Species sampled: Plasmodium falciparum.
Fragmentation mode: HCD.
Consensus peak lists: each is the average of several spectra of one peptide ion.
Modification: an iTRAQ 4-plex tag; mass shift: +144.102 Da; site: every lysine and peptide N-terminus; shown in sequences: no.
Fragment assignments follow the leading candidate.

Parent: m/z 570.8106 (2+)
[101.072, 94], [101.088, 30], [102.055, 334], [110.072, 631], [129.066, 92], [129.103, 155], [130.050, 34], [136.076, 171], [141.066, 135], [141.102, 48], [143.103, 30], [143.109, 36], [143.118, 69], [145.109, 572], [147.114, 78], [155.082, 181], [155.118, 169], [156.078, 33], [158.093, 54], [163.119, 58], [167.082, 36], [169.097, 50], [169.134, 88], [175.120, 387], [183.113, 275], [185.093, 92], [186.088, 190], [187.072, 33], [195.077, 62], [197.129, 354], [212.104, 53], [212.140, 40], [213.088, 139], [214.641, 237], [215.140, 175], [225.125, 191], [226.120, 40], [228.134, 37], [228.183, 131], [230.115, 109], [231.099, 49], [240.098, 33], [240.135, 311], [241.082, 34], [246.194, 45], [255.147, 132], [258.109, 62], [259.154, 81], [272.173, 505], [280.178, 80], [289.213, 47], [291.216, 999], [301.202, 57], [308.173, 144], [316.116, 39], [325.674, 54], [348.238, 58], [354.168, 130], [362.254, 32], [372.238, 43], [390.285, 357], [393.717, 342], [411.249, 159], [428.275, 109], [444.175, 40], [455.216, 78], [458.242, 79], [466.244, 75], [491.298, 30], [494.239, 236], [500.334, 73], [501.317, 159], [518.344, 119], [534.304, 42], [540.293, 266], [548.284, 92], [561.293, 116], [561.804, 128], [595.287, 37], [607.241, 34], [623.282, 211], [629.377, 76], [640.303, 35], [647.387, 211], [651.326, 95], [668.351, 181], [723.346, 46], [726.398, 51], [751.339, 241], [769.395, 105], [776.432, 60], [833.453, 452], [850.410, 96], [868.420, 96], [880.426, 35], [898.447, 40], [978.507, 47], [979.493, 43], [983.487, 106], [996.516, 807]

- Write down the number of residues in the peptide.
  7 residues in total.

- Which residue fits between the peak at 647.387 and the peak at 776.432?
  Peak-to-peak difference 129.045; matches glutamate (E), residue mass 129.043.

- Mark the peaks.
  291.216 = y1 +K, 390.285 = y2 +V, 518.344 = y3 +Q, 647.387 = y4 +E, 776.432 = y5 +E, 833.453 = y6 +G, 308.173 = b1 +Y, 494.239 = b3 +GE, 623.282 = b4 +E, 751.339 = b5 +Q, 850.410 = b6 +V, 500.334 = y3-H2O, 501.317 = y3-NH3, 629.377 = y4-H2O, 280.178 = a1, 466.244 = a3, 595.287 = a4, 723.346 = a5, 561.804 = parent-H2O²⁺, 316.116 = internal GEE, 444.175 = internal GEEQ, 101.072 = immonium Q, 102.055 = immonium E, 136.076 = immonium Y, 145.109 = whole tag

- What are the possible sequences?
  YGEEQVK
Assignment confidence: 0.99
Alternative assignments: nothing close

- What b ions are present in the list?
  b1, b3, b4, b5 and b6.

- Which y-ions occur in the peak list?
  y1, y2, y3, y4, y5 and y6.